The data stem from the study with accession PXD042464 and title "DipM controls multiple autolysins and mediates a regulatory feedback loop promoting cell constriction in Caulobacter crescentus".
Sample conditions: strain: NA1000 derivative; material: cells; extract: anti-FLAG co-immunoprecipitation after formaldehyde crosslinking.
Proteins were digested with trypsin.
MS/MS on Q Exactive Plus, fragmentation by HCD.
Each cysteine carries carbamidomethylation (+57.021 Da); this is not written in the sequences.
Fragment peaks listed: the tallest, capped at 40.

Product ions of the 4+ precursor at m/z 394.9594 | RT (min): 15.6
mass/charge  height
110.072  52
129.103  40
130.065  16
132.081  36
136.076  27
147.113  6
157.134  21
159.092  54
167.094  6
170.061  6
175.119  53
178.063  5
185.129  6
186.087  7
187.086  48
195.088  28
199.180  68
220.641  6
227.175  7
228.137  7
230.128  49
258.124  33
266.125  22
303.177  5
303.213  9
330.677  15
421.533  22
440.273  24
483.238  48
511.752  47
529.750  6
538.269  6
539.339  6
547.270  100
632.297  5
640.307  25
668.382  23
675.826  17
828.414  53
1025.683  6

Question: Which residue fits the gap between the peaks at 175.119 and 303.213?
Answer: Delta = 128.094; match: lysine (K) (residue mass 128.095).

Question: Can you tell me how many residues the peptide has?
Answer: 13 residues.

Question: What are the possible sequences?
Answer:
1. IIAWAGHCEVHKR, 99%

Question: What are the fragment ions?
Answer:
547.270,y9(2+)
199.180,a2
159.092,imm W
828.414,y6
175.119,y1
110.072,imm H
230.128,int. AW-28
483.238,y7(2+)
511.752,y8(2+)
258.124,int. AW
195.088,int. GH
640.307,y10(2+)
440.273,y3
668.382,y5
266.125,int. AGH
157.134,int. IA-28
675.826,y11(2+)
303.213,y2
227.175,b2
539.339,y4
185.129,int. IA
220.641,y3(2+)
538.269,y9-18(2+)
167.094,int. GH-28

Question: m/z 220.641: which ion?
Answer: The signal at m/z 220.641 corresponds to y3(2+), namely the last 3 residues (HKR), charge 2+.